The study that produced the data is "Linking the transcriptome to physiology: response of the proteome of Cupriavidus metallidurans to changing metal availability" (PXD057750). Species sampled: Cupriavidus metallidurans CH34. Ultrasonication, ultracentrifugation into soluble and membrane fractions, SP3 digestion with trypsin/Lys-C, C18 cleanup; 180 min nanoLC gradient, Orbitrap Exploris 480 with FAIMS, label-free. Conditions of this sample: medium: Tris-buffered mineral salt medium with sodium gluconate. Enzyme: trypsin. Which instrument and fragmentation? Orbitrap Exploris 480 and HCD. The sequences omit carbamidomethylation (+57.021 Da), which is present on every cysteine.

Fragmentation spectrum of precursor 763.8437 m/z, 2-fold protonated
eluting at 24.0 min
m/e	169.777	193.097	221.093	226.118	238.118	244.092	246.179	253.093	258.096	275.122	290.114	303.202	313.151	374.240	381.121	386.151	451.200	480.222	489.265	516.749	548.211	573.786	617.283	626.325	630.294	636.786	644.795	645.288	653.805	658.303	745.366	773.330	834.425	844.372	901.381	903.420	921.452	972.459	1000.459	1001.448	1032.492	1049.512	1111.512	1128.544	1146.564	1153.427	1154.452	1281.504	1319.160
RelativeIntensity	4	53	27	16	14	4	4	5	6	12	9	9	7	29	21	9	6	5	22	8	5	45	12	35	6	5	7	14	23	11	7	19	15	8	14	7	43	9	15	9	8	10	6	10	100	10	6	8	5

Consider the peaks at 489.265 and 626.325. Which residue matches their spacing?
Here the gap is 137.060, a match for histidine (H) with its residue mass of 137.059.

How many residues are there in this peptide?
A total of 14 residues.

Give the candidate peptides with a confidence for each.
GYCPQSAHHDAGVK (confident)

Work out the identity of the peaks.
y2 246.18 | y3 303.20 | y4 374.24 | y5 489.27 | y6 626.33 | y8 834.43 | y9 921.45 | y10 1049.51 | y11 1146.56 | y11^2 573.79 | y12^2 653.81 | b2 221.09 | b3 381.12 | b12 1281.50 | y7-18 745.37 | y10-17 1032.49 | y10-17^2 516.75 | y11-18 1128.54 | y12-18^2 644.80 | y12-17^2 645.29 | a2 193.10 | internal PQ 226.12 | internal DAG 244.09 | internal HD 253.09 | internal HH 275.12 | internal PQS 313.15 | internal CPQ 386.15 | internal PQSAHH 658.30

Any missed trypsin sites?
No missed sites.

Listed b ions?
b2, b3 and b12.